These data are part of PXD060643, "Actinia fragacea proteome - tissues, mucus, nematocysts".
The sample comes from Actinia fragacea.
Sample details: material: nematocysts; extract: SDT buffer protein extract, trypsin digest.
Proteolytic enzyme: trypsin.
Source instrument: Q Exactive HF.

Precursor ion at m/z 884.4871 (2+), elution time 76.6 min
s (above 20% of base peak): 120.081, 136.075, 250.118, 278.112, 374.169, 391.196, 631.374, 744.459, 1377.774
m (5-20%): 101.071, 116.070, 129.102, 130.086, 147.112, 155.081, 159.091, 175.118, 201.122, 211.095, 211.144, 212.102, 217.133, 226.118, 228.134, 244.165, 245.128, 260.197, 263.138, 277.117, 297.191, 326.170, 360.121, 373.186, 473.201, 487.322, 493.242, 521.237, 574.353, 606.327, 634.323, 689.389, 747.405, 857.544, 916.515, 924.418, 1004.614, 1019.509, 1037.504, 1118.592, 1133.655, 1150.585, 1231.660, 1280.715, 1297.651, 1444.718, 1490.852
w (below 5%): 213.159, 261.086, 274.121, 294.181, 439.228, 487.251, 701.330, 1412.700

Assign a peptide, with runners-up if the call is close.
NYLPFEFILGSGAVIK (secure)

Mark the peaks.
120.081 = imm(F), 129.102 = y1-H2O, 130.086 = y1-NH3, 136.075 = imm(Y), 147.112 = y1, 211.144 = internal LP, 213.159 = internal VI, 217.133 = internal PF-CO, 228.134 = internal GAV, 245.128 = internal PF, 250.118 = a2, 260.197 = y2, 261.086 = b2-NH3, 277.117 = internal FE, 278.112 = b2, 373.186 = b3-H2O, 374.169 = b3-NH3, 391.196 = b3, 487.251 = internal LPFE, 487.322 = y5, 521.237 = internal PFEF, 574.353 = y6, 631.374 = y7, 634.323 = internal PFEFI, 689.389 = y13^2, 744.459 = y8, 747.405 = internal PFEFIL, 857.544 = y9, 1004.614 = y10, 1133.655 = y11, 1280.715 = y12, 1377.774 = y13, 1490.852 = y14
Likely interfering peptide: GPGLFFILPC[+57.0215]IDTYR [z=2] - 155.081 = b2, 175.118 = y1, 212.102 = b3, 439.228 = y3, 924.418 = y7, 1037.504 = y8, 1150.585 = y9, 1297.651 = y10, 1444.718 = y11